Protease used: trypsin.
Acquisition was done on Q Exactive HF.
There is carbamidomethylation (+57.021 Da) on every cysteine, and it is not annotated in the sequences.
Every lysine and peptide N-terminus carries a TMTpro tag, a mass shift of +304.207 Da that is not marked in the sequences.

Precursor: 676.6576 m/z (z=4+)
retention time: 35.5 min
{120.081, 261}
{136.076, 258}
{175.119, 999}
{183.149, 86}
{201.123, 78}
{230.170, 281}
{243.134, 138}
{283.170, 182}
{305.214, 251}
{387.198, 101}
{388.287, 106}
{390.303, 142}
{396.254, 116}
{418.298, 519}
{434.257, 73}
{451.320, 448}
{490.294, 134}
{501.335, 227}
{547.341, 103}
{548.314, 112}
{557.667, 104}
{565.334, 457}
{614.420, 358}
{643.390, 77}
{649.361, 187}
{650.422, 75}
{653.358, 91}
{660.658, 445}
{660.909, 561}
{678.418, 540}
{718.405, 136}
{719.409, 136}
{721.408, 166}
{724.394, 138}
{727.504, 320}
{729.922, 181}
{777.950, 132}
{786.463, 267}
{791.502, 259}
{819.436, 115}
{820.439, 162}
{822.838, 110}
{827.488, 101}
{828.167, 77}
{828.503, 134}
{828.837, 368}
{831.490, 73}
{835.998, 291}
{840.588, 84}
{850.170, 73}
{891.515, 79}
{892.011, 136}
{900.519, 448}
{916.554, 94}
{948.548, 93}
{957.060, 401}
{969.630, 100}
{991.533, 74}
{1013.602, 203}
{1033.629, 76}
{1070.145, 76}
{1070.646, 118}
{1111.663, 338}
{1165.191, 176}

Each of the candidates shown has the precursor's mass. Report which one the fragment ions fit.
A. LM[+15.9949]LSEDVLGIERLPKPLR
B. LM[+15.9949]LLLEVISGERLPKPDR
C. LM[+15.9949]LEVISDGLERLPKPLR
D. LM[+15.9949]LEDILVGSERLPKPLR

Which one? B, LM[+15.9949]LLLEVISGERLPKPDR. How many b and y ions match? 6 for A, 16 for B, 6 for C and 6 for D.

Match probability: 0.95
Interpreted peaks: 175.12 (y(1)), 201.12 (IS internal), 243.13 (LE internal), 305.21 (whole tag), 387.20 (y(3)), 390.30 (a(1)), 418.30 (b(1)), 501.34 (b(2)-CH4SO), 557.67 (y(12)^3+), 565.33 (b(2)), 614.42 (b(3)-CH4SO), 650.42 (a(3)), 660.66 (parent-CH4SO^4+), 660.91 (parent-CH4SO^4+ isotope), 678.42 (b(3)), 721.41 (y(10)-NH3^2+), 727.50 (b(4)-CH4SO), 729.92 (y(10)^2+), 777.95 (y(11)-NH3^2+), 786.46 (y(11)^2+), 791.50 (b(4)), 827.49 (y(12)-NH3^2+), 836.00 (y(12)^2+), 840.59 (b(5)-CH4SO), 891.52 (y(13)-H2O^2+), 892.01 (y(13)-NH3^2+), 900.52 (y(13)^2+), 916.55 (y(5)), 948.55 (y(14)-NH3^2+), 957.06 (y(14)^2+), 969.63 (b(6)-CH4SO), 1013.60 (y(15)^2+), 1033.63 (b(6)), 1070.15 (y(16)^2+), 1070.65 (y(16)^2+ isotope)